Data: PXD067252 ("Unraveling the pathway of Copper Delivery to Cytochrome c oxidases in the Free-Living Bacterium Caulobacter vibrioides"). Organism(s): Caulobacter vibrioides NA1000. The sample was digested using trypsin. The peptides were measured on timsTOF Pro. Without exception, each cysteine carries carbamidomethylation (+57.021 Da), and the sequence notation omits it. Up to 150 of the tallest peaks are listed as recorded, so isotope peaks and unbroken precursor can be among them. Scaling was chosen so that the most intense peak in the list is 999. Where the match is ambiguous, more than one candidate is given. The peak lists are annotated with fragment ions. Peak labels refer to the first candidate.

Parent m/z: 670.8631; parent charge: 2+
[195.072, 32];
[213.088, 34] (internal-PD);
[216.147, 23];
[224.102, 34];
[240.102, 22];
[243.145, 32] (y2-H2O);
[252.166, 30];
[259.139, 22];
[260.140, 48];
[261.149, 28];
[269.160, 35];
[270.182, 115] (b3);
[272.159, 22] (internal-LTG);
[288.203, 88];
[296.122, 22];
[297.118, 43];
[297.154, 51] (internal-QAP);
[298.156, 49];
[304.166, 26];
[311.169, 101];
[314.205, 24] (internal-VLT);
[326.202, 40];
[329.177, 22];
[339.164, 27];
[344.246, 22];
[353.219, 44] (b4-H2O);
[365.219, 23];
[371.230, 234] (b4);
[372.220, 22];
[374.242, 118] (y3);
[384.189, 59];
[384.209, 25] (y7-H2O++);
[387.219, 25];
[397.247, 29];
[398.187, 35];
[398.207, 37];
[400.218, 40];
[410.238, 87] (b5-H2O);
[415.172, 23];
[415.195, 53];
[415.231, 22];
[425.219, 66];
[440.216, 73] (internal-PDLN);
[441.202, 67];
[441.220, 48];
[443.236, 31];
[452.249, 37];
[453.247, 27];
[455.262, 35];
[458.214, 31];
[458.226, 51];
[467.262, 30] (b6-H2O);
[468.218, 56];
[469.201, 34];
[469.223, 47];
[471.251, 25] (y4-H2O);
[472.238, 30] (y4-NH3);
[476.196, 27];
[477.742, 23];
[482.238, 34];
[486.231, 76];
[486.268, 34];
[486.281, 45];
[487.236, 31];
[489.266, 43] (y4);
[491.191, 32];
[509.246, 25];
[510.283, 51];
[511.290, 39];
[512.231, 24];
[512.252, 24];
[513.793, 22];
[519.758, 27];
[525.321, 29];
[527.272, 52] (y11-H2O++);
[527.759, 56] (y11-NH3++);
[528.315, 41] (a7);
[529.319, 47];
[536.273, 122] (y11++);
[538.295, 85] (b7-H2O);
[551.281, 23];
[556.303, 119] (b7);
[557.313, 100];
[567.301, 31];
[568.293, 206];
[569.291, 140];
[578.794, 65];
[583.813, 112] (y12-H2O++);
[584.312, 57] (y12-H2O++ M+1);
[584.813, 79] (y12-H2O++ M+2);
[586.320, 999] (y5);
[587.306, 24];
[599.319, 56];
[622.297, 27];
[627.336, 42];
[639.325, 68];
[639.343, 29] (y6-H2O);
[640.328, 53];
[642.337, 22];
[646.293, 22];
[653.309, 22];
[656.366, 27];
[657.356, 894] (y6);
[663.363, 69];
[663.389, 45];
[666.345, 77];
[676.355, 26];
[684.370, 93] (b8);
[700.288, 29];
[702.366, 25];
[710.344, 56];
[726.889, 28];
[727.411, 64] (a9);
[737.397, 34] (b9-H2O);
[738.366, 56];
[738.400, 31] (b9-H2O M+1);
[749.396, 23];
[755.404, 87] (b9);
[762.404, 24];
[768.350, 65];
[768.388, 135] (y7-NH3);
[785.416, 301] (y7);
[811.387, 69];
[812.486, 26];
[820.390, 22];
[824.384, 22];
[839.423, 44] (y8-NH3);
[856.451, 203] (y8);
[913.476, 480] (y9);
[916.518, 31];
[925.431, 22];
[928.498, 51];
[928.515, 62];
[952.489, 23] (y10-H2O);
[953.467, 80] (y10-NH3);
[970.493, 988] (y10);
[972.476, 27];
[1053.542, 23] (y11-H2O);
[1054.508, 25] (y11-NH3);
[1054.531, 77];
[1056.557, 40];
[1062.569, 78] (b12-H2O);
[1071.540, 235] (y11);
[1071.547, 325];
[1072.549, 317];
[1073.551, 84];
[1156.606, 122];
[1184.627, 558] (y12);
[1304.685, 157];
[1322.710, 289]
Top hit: GVLTGGAQAPDLNK
Conf.: 0.99
Mods: none
Formula: C57H97N17O20
Calculated mass: 1339.7096 Da
Mass error: +1.5 ppm
Cleavages seen: 10 of 13
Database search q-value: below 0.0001
Source protein: Glutamate--tRNA ligase (gltX, Q9A721)
Location: 435-448
Organism: Caulobacter vibrioides
Measured neutral mass: 1339.712 Da